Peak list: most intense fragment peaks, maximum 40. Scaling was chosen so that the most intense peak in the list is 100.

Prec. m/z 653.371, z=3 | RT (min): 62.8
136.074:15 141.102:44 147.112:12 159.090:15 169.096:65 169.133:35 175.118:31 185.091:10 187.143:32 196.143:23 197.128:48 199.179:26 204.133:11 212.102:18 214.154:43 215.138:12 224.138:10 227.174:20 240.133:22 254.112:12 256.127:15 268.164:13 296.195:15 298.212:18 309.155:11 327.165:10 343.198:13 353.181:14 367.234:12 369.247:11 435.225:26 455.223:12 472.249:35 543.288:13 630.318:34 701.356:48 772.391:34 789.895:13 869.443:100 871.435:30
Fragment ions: 175.118 (y1), 472.249 (y4), 543.288 (y5), 630.318 (y6), 701.356 (y7), 772.391 (y8), 869.443 (y9), 435.225 (y9++), 227.174 (b2), 298.212 (b3), 369.247 (b4), 455.223 (y4-NH3), 199.179 (a2), 141.102 (int(AP-CO)), 169.096 (int(AP)), 169.133 (int(PV-CO)), 185.091 (int(SP)), 197.128 (int(PV)), 240.133 (int(AAP)), 256.127 (int(ASP)), 268.164 (int(APV)), 296.195 (int(PVV)), 327.165 (int(ASPA)), 367.234 (int(APVV))
Candidates, best first:
* LLAAPVVASPAVPAASAPAER: 0.99
Matched intensity: 71%
Source protein: Bifunctional protein PutA (putA, A0A0K2GCA8)
Protein positions: 461-481

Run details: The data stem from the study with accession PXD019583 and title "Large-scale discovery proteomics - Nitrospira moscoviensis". The sample was sourced from Nitrospira moscoviensis. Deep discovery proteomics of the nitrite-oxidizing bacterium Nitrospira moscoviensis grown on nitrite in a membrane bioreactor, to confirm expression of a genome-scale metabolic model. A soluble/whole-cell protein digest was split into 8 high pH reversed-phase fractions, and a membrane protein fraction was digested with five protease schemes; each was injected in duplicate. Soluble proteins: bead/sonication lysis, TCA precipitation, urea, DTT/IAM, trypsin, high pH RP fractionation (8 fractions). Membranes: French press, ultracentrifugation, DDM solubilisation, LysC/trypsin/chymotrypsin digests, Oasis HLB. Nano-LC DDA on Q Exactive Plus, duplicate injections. Peptides were generated by digestion with trypsin.